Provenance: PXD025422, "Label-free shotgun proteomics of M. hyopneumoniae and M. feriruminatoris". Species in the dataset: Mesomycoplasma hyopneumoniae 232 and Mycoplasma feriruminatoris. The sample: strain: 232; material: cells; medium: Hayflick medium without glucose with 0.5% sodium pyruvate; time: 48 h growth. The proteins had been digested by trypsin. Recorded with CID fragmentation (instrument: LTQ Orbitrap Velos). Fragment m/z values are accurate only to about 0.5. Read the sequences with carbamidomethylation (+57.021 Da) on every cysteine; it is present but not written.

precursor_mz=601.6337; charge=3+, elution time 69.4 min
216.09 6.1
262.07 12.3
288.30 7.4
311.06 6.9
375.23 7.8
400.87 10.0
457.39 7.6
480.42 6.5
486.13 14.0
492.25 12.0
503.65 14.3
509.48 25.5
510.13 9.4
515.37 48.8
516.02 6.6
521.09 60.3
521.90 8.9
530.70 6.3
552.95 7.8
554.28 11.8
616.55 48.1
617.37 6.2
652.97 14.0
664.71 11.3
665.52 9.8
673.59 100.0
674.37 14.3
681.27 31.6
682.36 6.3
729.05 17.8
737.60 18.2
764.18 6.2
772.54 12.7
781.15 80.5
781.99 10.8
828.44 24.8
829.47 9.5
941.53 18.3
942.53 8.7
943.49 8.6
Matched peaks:
554.28 → y4
400.87 → y6^2
457.39 → y7^2
530.70 → y8^2
616.55 → y10^2
673.59 → y11^2
737.60 → y12^2
492.25 → y12^3
781.15 → y13^2
521.09 → y13^3
828.44 → y14-H2O^2
Proposed peptides:
1) EISQNGNFLVM[Oxidation]HLER, 99%
Modified residues: oxidation on M11 | Formula: C77H123N23O25S | Calculated mass: 1801.8781 Da | Precursor mass error: +0.6 ppm | Backbone bonds with an ion: 8 of 14 | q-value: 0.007 | From protein: Translation initiation factor IF-3 (infC, Q601E6) | Position in protein: 172-186 | Observed mass: 1801.879 Da